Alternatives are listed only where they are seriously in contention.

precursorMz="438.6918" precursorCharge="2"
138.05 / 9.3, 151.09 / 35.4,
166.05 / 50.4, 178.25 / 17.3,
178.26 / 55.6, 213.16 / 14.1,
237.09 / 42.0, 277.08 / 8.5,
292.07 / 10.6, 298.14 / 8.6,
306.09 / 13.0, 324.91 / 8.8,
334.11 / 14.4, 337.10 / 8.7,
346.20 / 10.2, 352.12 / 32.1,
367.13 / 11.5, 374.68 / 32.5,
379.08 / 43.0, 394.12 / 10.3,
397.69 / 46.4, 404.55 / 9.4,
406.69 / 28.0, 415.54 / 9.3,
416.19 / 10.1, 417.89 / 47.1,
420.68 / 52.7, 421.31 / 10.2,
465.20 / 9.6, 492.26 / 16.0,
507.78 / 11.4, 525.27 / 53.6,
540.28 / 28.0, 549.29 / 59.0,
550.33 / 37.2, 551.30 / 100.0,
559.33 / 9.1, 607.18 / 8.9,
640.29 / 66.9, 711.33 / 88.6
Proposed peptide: APEGGLDAM[+15.9949]
Confidence: confident
Not ruled out: none in contention
Chemical formula: C35H57N9O15S
Theoretical neutral mass: 875.3695 Da
Precursor mass error: -0.5 ppm
Bonds covered: 5 of 8
Order not fixed by the main ion series: A1-E3
Ion assignments: b_2-H2O+ 151.09, y_1+ 166.05, y_2+ 237.09, b_3+ 298.14, y_3-H2O+ 334.11, y_3+ 352.12, parent-CH4SO++ 406.69, y_4+ 465.20, b_6+ 525.27, b_7+ 640.29, b_8+ 711.33

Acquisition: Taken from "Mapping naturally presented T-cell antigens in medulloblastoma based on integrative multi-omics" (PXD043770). The biological source of the sample is Homo sapiens. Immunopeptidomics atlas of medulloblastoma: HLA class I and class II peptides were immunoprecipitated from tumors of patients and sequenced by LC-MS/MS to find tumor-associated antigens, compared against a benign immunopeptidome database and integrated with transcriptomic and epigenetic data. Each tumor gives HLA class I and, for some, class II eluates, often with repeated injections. Protease treatment was omitted before the peptides were measured. Fragmentation by CID; spectra measured on Orbitrap Fusion Lumos.